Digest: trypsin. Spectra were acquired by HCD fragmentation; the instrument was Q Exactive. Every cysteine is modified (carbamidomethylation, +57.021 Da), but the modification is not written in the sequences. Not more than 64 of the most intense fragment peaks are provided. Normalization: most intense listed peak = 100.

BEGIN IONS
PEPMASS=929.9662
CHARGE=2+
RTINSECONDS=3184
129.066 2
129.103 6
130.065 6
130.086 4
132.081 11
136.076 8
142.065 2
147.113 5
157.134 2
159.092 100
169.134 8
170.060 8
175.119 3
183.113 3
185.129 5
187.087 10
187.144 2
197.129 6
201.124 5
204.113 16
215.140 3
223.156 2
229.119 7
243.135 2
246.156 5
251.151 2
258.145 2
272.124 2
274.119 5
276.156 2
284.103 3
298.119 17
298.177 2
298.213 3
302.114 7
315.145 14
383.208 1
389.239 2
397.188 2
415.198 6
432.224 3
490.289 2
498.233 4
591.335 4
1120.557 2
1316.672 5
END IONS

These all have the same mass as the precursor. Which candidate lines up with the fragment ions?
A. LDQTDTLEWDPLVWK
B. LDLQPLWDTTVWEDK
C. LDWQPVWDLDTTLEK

C

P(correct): 0.99
Peak identities: immonium W (159.092), int(WQ) (315.145), int(PV-28) (169.134), int(DW) (302.114), b(2) (229.119), int(PV) (197.129), y(1)-18 (129.103), b(3) (415.198), y(1) (147.113), int(DW-28) (274.119), y(11) (1316.672), a(2) (201.124), int(PVWD) (498.233), y(1)-17 (130.086), y(5) (591.335), int(TL) (215.140), y(2)-18 (258.145), y(3) (389.239), y(4) (490.289), y(2) (276.156), int(TL-28) (187.144), int(LE) (243.135), y(9) (1120.557), b(3)-18 (397.188), int(PVW) (383.208)